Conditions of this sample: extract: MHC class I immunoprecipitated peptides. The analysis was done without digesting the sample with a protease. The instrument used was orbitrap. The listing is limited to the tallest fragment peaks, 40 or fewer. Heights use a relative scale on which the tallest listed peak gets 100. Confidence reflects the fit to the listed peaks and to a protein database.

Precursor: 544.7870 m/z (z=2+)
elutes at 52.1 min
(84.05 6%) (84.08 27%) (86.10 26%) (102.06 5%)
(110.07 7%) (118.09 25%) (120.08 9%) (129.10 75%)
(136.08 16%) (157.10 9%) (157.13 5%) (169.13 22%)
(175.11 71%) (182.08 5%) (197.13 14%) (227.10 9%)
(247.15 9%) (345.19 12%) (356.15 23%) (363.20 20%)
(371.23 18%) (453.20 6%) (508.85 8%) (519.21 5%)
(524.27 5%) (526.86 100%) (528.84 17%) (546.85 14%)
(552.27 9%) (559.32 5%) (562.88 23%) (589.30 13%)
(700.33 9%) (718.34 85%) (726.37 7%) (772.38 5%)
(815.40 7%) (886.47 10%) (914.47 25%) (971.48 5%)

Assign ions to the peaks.
118.09: y1+ +V, 175.11: y2+ +G, 371.23: y4+ +PV, 726.37: y7+ +PEE, 363.20: b3+ +KAY, 589.30: b5+ +PE, 718.34: b6+ +E, 815.40: b7+ +P, 914.47: b8+ +V, 971.48: b9+ +G, 157.10: y2-H2O+, 345.19: b3-H2O+, 700.33: b6-H2O+, 886.47: a8+, 169.13: internal-PV-CO, 197.13: internal-PV, 227.10: internal-PE, 356.15: internal-PEE, 453.20: internal-PEEP, 519.21: internal-YPEE, 84.05: imm. E-H2O, 84.08: imm. K-NH3, 102.06: imm. E, 136.08: imm. Y

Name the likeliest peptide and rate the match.
1. KAYPEEPVGV [very high]

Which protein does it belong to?
UDP-N-acetylhexosamine pyrophosphorylase-like protein 1 (UAP1L1, Q3KQV9), residues 285 to 294.